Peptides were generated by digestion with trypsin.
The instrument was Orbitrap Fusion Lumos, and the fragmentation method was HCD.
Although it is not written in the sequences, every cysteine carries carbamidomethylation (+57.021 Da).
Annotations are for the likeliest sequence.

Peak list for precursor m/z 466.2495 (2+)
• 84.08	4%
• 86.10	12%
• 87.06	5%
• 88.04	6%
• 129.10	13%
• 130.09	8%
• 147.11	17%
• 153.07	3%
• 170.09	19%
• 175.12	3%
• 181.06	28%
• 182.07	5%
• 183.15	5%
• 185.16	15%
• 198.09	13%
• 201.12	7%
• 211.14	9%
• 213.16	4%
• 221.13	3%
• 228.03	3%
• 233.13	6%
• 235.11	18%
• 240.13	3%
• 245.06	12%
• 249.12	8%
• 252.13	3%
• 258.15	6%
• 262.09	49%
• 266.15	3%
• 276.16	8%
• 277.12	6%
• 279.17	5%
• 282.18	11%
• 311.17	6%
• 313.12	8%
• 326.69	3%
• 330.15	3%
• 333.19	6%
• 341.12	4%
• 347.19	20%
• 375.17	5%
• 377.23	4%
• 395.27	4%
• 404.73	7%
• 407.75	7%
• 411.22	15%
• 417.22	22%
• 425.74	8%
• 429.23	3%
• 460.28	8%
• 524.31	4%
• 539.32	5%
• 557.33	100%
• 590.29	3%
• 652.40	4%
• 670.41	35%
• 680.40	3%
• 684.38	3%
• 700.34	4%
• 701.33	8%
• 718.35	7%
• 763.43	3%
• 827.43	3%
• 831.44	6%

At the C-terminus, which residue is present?
K, lysine.

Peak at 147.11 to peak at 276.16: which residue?
Peak-to-peak difference 129.05; matches glutamate (E), residue mass 129.04.

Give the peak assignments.
y1 = 147.11, y2 = 276.16, y3 = 347.19, y4 = 460.28, y5 = 557.33, y5(2+) = 279.17, y6 = 670.41, b2 = 262.09, b3 = 375.17, y1-H2O = 129.10, y1-NH3 = 130.09, y2-H2O = 258.15, y5-H2O = 539.32, y6-H2O = 652.40, b2-CH4SO = 198.09, b2-NH3 = 245.06, b3-CH4SO = 311.17, a1 = 87.06, int. LP-CO = 183.15, int. LP = 211.14, int. PLA = 282.18, int. LPLA = 395.27, int. PLAE = 411.22, immonium K-NH3 = 84.08, immonium L/I = 86.10

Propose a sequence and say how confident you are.
1) NM[+15.9949]LPLAEK (firm)